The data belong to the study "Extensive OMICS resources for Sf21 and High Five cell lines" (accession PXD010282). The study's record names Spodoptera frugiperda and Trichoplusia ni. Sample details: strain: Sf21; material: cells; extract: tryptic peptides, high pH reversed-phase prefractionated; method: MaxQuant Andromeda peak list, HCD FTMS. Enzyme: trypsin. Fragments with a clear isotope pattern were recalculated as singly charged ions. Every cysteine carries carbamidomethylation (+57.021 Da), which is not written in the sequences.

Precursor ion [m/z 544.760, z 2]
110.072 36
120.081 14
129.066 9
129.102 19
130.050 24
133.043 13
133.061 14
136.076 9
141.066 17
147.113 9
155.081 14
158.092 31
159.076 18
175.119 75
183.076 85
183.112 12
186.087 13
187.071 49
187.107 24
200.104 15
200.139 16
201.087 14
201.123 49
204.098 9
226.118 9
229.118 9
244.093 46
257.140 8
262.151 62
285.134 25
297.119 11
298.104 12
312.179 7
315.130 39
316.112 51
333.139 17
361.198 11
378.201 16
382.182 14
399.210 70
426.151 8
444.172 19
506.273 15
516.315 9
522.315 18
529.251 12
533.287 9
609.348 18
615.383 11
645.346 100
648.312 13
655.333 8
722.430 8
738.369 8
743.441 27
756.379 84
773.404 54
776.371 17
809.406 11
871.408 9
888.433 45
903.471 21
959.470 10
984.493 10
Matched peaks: immonium H (110.072), immonium F (120.081), b1 (130.050), y1-NH3 (158.092), int. AD-CO (159.076), y1 (175.119), b2-H2O (183.076), int. AD (187.071), b2 (201.087), int. DQ (244.093), int. FH-CO (257.140), y2 (262.151), int. FH (285.134), b3-H2O (298.104), int. ADQ (315.130), b3 (316.112), y6-H2O(2+) (378.201), y3-NH3 (382.182), y3 (399.210), b4 (444.172), y4-NH3 (529.251), y5 (645.346), y6-NH3 (756.379), y6 (773.404), y7-NH3 (871.408), y7 (888.433), y8 (959.470)
Match: (+42.01)-SADQVFHSR
Confidence in the match: 0.99
Close rivals: none in contention
Modified residues: acetylation on the N-terminus; Formula: C46H69N15O16; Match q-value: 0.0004; Protein: Glycine N-methyltransferase (LOC118263254, A0A2H1X293); Protein positions: 2-10; Precursor neutral mass: 1087.505 Da; Residues whose order the peaks leave open: V5-F6